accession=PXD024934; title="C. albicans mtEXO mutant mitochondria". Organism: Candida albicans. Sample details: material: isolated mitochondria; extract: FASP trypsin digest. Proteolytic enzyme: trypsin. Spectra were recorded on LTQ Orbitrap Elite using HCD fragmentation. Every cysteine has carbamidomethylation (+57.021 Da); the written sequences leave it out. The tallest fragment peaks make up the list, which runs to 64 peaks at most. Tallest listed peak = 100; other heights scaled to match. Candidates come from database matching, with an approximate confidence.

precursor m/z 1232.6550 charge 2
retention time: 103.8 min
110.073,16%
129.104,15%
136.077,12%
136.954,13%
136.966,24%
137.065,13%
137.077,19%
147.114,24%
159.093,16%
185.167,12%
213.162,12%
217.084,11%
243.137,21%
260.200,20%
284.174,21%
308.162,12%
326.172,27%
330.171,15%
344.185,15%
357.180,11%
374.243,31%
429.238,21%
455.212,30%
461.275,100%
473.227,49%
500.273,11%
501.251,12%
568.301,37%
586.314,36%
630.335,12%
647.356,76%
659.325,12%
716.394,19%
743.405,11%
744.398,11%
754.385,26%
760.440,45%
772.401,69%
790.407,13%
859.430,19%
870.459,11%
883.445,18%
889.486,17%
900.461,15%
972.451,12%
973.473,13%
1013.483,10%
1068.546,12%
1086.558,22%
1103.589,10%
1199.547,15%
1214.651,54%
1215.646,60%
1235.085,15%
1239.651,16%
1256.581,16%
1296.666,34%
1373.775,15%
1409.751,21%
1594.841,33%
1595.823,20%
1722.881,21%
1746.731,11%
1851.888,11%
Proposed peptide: IVSELAEGAGQLGPLEQPYDIHK
Posterior probability: 0.90
Alternative assignments: none close
Mods: none
Mass error: +12.5 ppm
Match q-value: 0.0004
Organism: Candida albicans
Stretches of unproven order: I1-V2, S3-E4, L5-E7, G8-A9, G10-Q11, P14-E16, P18-I21
Fragment ions: 110.07 = H immonium; 129.10 = y1-H2O; 136.08 = Y immonium; 147.11 = y1; 185.17 = a2; 213.16 = b2; 284.17 = y2; 330.17 = int. SEL; 429.24 = b4; 754.39 = y6-H2O; 772.40 = y6; 870.46 = b9; 883.45 = y7-NH3; 900.46 = y7; 1239.65 = y10; 1296.67 = y11; 1409.75 = y12; 1594.84 = y14; 1722.88 = y16